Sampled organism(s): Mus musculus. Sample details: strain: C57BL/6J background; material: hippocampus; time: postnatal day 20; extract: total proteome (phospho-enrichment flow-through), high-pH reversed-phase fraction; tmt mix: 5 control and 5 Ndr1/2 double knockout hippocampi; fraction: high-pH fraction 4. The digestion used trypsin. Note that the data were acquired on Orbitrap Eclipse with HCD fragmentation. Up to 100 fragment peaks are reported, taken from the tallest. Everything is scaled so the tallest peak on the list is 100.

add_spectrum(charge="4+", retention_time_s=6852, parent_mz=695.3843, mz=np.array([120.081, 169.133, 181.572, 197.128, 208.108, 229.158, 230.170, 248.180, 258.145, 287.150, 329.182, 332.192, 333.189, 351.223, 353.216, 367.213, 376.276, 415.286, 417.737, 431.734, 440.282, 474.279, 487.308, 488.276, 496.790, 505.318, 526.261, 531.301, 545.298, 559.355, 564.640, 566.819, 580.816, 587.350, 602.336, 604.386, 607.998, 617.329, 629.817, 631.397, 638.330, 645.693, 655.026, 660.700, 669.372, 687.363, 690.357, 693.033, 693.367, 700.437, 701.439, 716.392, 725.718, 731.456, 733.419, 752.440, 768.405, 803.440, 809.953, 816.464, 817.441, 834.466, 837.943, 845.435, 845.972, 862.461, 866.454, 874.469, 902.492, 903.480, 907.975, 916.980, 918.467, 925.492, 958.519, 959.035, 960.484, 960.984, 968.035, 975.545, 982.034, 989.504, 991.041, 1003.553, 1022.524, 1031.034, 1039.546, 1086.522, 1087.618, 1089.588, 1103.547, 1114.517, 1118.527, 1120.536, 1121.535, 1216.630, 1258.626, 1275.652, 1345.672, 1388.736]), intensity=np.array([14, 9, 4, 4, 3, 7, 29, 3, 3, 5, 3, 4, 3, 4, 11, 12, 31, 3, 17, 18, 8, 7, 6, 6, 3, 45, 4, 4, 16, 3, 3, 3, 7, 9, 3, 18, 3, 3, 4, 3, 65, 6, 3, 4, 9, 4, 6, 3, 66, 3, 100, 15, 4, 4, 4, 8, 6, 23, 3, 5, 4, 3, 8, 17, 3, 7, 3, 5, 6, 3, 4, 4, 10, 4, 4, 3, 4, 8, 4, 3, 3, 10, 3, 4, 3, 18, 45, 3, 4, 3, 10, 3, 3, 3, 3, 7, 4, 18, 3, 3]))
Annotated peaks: 120.08 (Imm-F); 169.13 (internal-PV-28); 197.13 (internal-PV); 229.16 (b2^2); 230.17 (cleaved tag); 351.22 (y4^2); 367.21 (b4^2); 376.28 (y1); 431.73 (b5^2); 440.28 (b2-17); 474.28 (internal-LFRG); 487.31 (y2-18); 488.28 (b6^2); 505.32 (y2); 545.30 (b7^2); 564.64 (b12^3); 580.82 (b8^2); 587.35 (b3-17); 617.33 (b14^3); 629.82 (b9-17^2); 638.33 (b9^2); 655.03 (b15^3); 693.37 (b16^3); 701.44 (y4); 716.39 (b4-17); 725.72 (b17^3); 733.42 (b4); 752.44 (y11^2); 768.41 (b11^2); 809.95 (y12^2); 816.46 (y5); 834.47 (a5); 837.94 (b12-17^2); 845.44 (b5-17); 862.46 (b5); 866.45 (b13-17^2); 902.49 (y14^2); 916.98 (b14-17^2); 925.49 (b14^2); 958.52 (b6-17); 959.04 (y15^2); 975.55 (b6); 982.03 (b15^2); 1031.03 (b16-17^2); 1039.55 (b16^2); 1087.62 (y8); 1089.59 (b7); 1258.63 (b9-17); 1275.65 (b9); 1388.74 (b10)
Proposed peptides:
#1 (+229.16)-ARFEELNADLFRGTLDPVEK(+229.16) (firm)
Molecular formula: C119[13C]8H202N30[15N]2O37 | Precursor error: -1.3 ppm | Bonds covered: 16 of 19 | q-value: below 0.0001 | From protein: Heat shock cognate 71 kDa protein (Hspa8, P63017) | Residues: 300-319 | Order not fixed by the main ion series: A1-R2, F3-E4, G13-T14